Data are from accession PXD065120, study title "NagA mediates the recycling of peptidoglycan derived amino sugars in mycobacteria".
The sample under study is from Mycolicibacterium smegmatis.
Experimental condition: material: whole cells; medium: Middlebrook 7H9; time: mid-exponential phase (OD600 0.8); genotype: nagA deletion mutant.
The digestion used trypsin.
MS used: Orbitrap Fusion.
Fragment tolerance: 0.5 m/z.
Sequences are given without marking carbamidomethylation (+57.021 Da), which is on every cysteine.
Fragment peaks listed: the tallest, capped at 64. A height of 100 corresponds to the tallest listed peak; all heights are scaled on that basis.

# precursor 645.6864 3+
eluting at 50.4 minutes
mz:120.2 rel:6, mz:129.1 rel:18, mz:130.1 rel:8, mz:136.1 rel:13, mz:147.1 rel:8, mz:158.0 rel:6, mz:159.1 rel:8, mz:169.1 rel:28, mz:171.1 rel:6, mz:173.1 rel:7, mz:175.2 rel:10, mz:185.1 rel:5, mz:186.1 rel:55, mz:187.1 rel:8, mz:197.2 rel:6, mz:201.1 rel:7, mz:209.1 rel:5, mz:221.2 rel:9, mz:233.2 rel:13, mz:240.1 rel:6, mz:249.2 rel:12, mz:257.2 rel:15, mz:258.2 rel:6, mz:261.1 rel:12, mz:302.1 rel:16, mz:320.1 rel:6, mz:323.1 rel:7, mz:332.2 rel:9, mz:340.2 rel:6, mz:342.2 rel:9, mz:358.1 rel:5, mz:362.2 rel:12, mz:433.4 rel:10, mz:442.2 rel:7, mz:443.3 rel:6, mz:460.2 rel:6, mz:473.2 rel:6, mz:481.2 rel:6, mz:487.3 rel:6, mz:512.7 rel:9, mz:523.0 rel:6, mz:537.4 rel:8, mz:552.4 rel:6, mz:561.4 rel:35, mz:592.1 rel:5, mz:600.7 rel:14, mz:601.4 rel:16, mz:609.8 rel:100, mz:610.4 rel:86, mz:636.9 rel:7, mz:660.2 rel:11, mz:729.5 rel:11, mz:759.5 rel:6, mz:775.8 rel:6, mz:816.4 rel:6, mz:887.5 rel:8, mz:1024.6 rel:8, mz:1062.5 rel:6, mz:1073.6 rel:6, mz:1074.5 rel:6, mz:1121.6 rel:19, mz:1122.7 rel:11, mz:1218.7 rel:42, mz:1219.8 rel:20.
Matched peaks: 147.1: y1 | 332.2: y3 | 460.2: y4 | 729.5: y7 | 1024.6: y10 | 512.7: y10²⁺ | 1121.6: y11 | 561.4: y11²⁺ | 1218.7: y12 | 609.8: y12²⁺ | 186.1: b2 | 257.2: b3 | 358.1: b4 | 442.2: y4-H2O | 552.4: y11-H2O²⁺ | 169.1: b2-NH3 | 240.1: b3-NH3 | 340.2: b4-H2O | 487.3: b5-H2O | 158.0: a2 | 129.1: y1-H2O or b3²⁺ | 120.2: imm F | 1122.7: y11+i | 1219.8: y12+i
Best match: GQATFIVPPGTHGLVQGQK (0.99)
Mods: none | Elemental formula: C87H139N25O25 | Calculated monoisotopic mass: 1934.0374 Da | Precursor mass error: -0.0 ppm | Explained intensity: 52% | Bond coverage: 10 of 18 | Protein match: Acyl-CoA dehydrogenase (MSMEG_0531, A0QPV4) | Residues: 185-203 | Neutral mass: 1934.037 Da | Stretches of unproven order: G1-Q2, F5-V7, G10-H12, G13-V15, G17-Q18